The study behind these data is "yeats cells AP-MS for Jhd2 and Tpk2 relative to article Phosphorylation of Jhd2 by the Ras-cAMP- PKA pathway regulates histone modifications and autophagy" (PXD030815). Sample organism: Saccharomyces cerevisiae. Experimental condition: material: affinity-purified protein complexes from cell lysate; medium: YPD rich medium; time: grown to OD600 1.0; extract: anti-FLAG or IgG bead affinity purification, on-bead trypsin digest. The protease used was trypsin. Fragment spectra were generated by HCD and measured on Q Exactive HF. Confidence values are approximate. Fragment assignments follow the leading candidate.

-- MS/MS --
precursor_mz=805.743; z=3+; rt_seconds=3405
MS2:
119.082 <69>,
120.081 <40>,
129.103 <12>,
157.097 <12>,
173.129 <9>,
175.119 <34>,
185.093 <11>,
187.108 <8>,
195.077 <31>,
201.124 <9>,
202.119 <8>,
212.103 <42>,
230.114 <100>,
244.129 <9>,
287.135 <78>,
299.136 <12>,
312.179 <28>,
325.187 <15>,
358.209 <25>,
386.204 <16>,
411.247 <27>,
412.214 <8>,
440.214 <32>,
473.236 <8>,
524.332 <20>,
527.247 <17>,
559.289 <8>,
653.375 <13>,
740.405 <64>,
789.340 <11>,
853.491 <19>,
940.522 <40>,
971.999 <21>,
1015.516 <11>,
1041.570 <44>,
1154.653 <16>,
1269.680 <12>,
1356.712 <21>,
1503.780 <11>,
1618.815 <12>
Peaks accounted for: y1 +R 175.119, y2 +H 312.179, y3 +V 411.247, y4 +I 524.332, y5 +E 653.375, y6 +S 740.405, y7 +I 853.491, y8 +S 940.522, y9 +T 1041.570, y10 +L 1154.653, y11 +D 1269.680, y12 +S 1356.712, y13 +F 1503.780, y14 +D 1618.815, y17^2 +PNL 971.999, y18^2 +S 1015.516, b2 +TQ 230.114, b3 +G 287.135, b4 +V 386.204, b5 +S 473.236, b2-H2O 212.103, a2 202.119, a4 358.209, int. GV-CO 129.103, int. GV 157.097, int. SI-CO 173.129, int. SP 185.093, int. VS 187.108, int. SI 201.124, int. GVS 244.129, int. SPN 299.136, int. PNL 325.187, int. PNLD 440.214, F immonium 120.081
Putative peptide: TQGVSPNLDFSDLTSISEIVHR
Probability: 99%
PTMs: none
Formula: C104H167N29O37
Explained intensity: 85%
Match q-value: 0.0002
Measured neutral mass: 2414.207 Da
Peptide ends: one end was not made by the enzyme
Order taken from the database: T1-Q2, P6-L8